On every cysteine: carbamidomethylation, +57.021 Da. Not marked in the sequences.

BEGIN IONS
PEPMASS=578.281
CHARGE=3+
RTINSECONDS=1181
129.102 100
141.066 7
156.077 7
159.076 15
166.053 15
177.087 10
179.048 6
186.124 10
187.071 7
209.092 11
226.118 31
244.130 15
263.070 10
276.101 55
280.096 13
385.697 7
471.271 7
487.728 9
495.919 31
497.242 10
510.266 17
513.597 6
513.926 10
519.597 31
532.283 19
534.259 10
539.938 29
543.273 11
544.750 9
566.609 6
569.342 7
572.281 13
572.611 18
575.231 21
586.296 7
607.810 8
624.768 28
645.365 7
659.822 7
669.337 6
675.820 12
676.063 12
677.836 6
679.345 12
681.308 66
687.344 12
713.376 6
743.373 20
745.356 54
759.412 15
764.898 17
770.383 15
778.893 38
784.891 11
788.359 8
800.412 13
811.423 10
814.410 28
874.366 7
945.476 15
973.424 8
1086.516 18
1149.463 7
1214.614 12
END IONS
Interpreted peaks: 166.053 y1+, 263.070 y2-NH3+, 280.096 y2+, 385.697 b8++, 572.281 precursor-H2O+++, 572.611 precursor-NH3+++, 586.296 b6+, 669.337 b15-NH3++, 677.836 b15++, 770.383 b8+
Best hit: RPSSASPSGKPSGSAVNM(+15.99) (90%); DKKIVPRDCGCKPC (5%)
Another sequence also explains some of the peaks.
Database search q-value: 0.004
Taxon: Homo sapiens
Observed mass: 1731.821 Da
Residues whose order the peaks leave open: R1-S6, P7-S8, G9-A15

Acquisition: Source organism: Homo sapiens. Sample conditions: strain: HEK 293T; extract: chymotrypsin digest. Proteins were digested with chymotrypsin. The fragmentation method was HCD, and the measurements were made on Q Exactive.